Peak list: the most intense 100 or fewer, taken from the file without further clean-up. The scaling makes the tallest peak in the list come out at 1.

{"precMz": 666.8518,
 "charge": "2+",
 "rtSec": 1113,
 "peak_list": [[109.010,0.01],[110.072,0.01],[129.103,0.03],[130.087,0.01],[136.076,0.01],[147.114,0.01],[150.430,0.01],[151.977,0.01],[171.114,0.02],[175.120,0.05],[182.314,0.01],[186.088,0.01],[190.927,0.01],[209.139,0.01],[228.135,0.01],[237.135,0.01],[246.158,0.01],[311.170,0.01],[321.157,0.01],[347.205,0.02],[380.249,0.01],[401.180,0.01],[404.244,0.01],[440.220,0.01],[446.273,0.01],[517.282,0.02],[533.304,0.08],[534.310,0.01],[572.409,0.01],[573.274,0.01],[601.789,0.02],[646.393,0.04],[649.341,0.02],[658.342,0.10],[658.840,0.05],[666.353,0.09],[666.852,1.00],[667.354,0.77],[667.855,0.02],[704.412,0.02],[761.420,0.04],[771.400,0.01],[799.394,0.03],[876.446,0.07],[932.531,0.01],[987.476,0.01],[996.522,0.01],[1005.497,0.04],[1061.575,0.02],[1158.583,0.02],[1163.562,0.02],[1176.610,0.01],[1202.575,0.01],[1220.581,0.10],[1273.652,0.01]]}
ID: RDEVEGIPVYR [99%]
Modified residues: none; Calculated monoisotopic mass: 1331.6834 Da; Precursor error: +4.3 ppm; Bond coverage: 6 of 10; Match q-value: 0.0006; From protein: Glycosyl transferase group 1 (DEACI_0250, A0A8S0WKU7); Species: Acididesulfobacillus acetoxydans; Observed mass: 1331.689 Da
Ion assignments: 175.120 -> y1, 704.412 -> y6, 932.531 -> y8, 1061.575 -> y9, 1176.610 -> y10, 401.180 -> b3, 799.394 -> b7, 1158.583 -> b10, 321.157 -> y2-NH3, 517.282 -> y4-NH3, 440.220 -> b8-NH3++, 771.400 -> a7, 658.342 -> parent-NH3++, 666.852 -> parent++, 136.076 -> imm. Y, 658.840 -> parent-NH3++ M+1, 667.354 -> parent++ M+1, 667.855 -> parent++ M+2
Probably co-isolated: IGGTEDDISVTAR, charge 2, m/z 667.34; its peaks: 171.114 -> b2, 228.135 -> b3, 246.158 -> y2, 347.205 -> y3, 446.273 -> y4, 533.304 -> y5, 646.393 -> y6, 761.420 -> y7, 876.446 -> y8, 1005.497 -> y9, 1163.562 -> y11, 1220.581 -> y12

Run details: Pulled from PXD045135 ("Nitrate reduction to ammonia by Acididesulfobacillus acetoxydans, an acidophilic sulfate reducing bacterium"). Organism(s): Acididesulfobacillus acetoxydans. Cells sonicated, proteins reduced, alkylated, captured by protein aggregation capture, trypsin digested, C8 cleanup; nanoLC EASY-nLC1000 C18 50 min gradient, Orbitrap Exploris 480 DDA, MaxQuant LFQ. Experimental condition: strain: DSM 29876; material: cells; medium: anoxic basal medium with glycerol and yeast extract; time: mid-exponential phase; treatment: nitrate as electron acceptor (20 mM nitrate). Protease: trypsin. Acquired on Orbitrap Exploris 480 with HCD.